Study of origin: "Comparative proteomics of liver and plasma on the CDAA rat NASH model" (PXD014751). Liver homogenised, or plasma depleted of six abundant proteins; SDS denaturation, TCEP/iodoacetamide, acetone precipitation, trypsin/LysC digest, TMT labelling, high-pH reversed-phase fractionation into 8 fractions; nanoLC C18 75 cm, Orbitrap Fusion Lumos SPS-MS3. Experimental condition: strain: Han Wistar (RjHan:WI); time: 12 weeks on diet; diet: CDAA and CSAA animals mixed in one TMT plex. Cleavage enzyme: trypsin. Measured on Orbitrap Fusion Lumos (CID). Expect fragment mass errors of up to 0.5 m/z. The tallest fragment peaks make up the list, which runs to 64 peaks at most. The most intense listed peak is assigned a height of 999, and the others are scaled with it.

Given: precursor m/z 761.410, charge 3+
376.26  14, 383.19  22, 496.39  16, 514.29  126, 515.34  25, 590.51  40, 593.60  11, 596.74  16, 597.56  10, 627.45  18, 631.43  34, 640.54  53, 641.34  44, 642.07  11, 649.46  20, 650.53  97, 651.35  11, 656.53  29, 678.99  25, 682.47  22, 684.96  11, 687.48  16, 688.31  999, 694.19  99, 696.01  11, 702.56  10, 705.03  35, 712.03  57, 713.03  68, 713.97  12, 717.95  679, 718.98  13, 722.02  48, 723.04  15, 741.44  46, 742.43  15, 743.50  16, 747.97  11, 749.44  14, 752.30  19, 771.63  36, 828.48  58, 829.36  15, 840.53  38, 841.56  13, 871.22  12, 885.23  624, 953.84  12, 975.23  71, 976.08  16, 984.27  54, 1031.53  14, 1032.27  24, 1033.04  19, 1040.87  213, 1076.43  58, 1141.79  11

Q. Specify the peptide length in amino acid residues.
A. Length: 19 residues.

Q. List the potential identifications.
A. (+229.16)-ADHQPLTEASYVNLPTIAL (confidence 0.99)

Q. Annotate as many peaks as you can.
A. 514.29 (y5); 515.34 (y5 iso1); 631.43 (b10-H2O^2+); 640.54 (b10^2+); 713.03 (b11-H2O^2+); 722.02 (b11^2+); 741.44 (y7); 742.43 (y7 iso1); 771.63 (b12^2+); 828.48 (b13^2+); 840.53 (y8); 841.56 (y8 iso1); 885.23 (b14^2+); 984.27 (b16^2+); 1040.87 (b17^2+)